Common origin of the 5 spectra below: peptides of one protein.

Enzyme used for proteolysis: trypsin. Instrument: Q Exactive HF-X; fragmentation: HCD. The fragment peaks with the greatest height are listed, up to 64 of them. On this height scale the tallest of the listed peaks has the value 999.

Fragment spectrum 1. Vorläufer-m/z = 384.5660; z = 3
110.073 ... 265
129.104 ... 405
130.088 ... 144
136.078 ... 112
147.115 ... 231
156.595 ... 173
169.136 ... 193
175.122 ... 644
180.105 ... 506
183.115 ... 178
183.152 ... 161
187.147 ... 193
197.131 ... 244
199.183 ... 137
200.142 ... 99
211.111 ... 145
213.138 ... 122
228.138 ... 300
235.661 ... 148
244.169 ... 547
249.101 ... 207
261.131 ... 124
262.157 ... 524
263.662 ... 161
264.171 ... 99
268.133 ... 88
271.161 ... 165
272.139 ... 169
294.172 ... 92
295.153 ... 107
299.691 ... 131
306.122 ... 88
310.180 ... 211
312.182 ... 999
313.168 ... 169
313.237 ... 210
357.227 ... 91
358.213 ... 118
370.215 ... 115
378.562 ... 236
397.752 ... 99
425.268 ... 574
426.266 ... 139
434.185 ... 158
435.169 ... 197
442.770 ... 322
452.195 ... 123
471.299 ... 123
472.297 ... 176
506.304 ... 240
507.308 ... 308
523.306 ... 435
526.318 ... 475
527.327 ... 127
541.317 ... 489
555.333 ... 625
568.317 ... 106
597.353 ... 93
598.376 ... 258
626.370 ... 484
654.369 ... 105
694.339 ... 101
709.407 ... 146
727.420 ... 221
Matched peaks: {"110.073": "imm(H)", "156.595": "y2++", "175.122": "y1+", "213.138": "y3++", "263.662": "y4++", "294.172": "y2-H2O+", "295.153": "y2-NH3+", "312.182": "y2+", "357.227": "a3+", "378.562": "parent-H2O+++", "425.268": "y3+", "526.318": "y4+", "555.333": "b5+", "597.353": "y5+", "598.376": "a6+", "626.370": "b6+", "709.407": "b7-H2O+", "727.420": "b7+"}
Candidates:
1. LRDLGATIHR (0.99)

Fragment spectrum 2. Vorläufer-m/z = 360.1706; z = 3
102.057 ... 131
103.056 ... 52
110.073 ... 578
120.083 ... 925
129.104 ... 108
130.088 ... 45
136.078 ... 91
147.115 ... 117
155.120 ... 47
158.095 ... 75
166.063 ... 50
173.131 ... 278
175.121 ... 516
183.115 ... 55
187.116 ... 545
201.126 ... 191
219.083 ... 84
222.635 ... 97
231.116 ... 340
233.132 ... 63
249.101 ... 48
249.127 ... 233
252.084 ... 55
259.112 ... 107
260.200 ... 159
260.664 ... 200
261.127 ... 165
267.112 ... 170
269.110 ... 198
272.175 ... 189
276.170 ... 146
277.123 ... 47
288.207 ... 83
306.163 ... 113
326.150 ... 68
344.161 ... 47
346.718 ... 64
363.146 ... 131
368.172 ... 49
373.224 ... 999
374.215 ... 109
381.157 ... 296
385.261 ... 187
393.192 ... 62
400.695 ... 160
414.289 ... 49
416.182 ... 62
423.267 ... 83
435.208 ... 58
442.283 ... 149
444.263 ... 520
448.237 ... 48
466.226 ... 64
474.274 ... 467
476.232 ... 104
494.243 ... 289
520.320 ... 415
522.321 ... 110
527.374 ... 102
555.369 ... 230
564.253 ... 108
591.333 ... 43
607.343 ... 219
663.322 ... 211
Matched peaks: {"102.057": "imm(E)", "110.073": "imm(H)", "120.083": "imm(F)", "158.095": "y1-NH3+", "175.121": "y1+", "249.127": "b4-H2O++", "306.163": "y2+", "400.695": "y6++", "416.182": "b3+", "435.208": "y3+", "564.253": "y4+", "663.322": "y5+"}
Candidates:
1. FMHVEEMR (0.99)

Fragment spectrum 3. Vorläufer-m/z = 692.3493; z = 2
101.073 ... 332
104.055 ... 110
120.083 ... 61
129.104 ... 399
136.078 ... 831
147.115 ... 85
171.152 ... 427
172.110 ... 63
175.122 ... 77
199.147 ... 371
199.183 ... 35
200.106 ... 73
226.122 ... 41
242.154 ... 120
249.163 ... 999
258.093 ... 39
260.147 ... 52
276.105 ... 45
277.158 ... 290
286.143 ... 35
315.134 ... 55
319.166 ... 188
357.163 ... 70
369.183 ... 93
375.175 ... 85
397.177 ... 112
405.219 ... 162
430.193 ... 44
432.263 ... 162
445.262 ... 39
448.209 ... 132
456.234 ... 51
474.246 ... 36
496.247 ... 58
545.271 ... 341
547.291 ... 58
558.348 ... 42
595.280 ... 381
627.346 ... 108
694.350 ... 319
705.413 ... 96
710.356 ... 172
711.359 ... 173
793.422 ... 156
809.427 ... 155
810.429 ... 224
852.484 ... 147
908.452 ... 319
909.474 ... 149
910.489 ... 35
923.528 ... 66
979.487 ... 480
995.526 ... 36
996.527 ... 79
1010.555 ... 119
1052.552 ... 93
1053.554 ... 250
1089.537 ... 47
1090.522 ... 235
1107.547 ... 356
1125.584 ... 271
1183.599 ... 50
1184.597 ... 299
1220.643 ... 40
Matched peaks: {"101.073": "imm(Q)", "120.083": "imm(F)", "129.104": "y1-H2O+", "136.078": "imm(Y)", "147.115": "y1+", "172.110": "int. QA-CO", "200.106": "int. QA", "242.154": "int. LQ", "249.163": "a2+", "277.158": "b2+", "286.143": "int. ADV", "315.134": "int. QAD", "319.166": "y3+", "405.219": "b3+", "448.209": "y4+", "545.271": "y10-H2O++", "595.280": "y5+", "694.350": "y6+", "793.422": "y7+", "908.452": "y8+", "979.487": "y9+", "1089.537": "y10-H2O+", "1090.522": "y10-NH3+", "1107.547": "y10+", "1220.643": "y11+"}
Candidates:
1. YLQADVVFEGDK (0.90)
Probable second peptide in the scan: VVMGSVVYDGSLR, charge 2, m/z 691.37; its peaks: y1+ 175.122, b2+ 199.147, y4+ 432.263, b5+ 474.246, y5+ 547.291, y6+ 710.356, y7+ 809.427, y9+ 995.526, y10+ 1052.552, y11+ 1183.599

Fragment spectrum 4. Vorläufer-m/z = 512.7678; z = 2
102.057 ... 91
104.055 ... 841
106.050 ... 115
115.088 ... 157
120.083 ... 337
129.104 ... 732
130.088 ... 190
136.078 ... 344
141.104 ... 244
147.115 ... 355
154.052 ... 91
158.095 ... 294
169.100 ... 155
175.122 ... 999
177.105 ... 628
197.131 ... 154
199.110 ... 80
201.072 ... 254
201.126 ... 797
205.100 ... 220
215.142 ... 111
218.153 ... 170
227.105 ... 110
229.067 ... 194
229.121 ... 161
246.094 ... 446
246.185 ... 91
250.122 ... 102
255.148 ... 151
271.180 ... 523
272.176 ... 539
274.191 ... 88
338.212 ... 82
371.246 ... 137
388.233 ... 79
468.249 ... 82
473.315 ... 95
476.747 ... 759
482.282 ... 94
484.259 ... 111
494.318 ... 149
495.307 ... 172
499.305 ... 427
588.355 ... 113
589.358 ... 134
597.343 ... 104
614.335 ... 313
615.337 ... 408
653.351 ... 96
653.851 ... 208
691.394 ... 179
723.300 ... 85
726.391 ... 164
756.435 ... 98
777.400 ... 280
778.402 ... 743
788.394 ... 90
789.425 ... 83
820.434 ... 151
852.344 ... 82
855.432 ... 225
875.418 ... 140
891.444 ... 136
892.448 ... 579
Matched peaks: {"102.057": "imm(E)", "104.055": "imm(M)", "120.083": "imm(F)", "129.104": "y1-H2O+", "130.088": "y1-NH3+", "147.115": "y1+", "177.105": "a2+", "205.100": "b2+", "246.185": "y2+", "473.315": "y5+", "484.259": "y9++", "691.394": "y7+", "756.435": "y8-CH4SO+", "820.434": "y8+"}
Candidates:
1. GFEAM(ox)GAVVK (0.99)
Probable second peptide in the scan: MNYDQVPR, charge 2, m/z 511.75; its peaks: y1+ 175.122, b2+ 246.094, y2+ 272.176, y3+ 371.246, y4+ 499.305, y5+ 614.335, y6+ 777.400, y7+ 891.444

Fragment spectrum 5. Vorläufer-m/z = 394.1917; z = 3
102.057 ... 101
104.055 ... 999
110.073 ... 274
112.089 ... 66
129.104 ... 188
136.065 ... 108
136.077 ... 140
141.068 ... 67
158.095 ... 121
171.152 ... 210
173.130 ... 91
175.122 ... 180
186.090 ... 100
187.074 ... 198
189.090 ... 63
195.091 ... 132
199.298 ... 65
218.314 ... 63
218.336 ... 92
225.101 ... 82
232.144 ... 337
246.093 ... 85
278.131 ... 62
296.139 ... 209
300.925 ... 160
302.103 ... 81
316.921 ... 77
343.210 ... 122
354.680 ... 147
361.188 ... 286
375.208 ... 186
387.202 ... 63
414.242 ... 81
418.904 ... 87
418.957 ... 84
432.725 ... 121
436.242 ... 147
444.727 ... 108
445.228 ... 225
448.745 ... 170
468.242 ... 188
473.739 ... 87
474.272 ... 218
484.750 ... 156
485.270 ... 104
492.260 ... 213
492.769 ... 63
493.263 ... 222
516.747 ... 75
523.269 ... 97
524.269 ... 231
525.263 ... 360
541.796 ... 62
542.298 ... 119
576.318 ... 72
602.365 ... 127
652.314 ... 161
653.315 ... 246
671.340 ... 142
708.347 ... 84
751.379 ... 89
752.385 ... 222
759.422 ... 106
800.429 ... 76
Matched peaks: {"102.057": "imm(E)", "104.055": "imm(M)", "112.089": "imm(R-NH3)", "158.095": "y1-NH3+", "175.122": "y1+", "232.144": "y2+", "246.093": "b2+", "343.210": "y6-CH4SO++", "361.188": "y3+", "375.208": "y6++", "432.725": "y7++", "436.242": "y8-CH4SO++", "468.242": "y8++", "474.272": "y4+", "493.263": "y9-CH4SO++", "516.747": "y9-NH3++", "525.263": "y9++", "602.365": "y5+"}
Candidates:
1. MNADM(ox)KIEGR (0.99)

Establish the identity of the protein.
UDP-N-acetylglucosamine 1-carboxyvinyltransferase (murA, A0A1D2JY01, Brochothrix thermosphacta).

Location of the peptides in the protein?
YLQADVVFEGDK (60-71), GFEAMGAVVK (130-139), FMHVEEMR (332-339), MNADMKIEGR (341-350), LRDLGATIHR (406-415).

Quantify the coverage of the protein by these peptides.
covered=50; length=433 residues; coverage=12%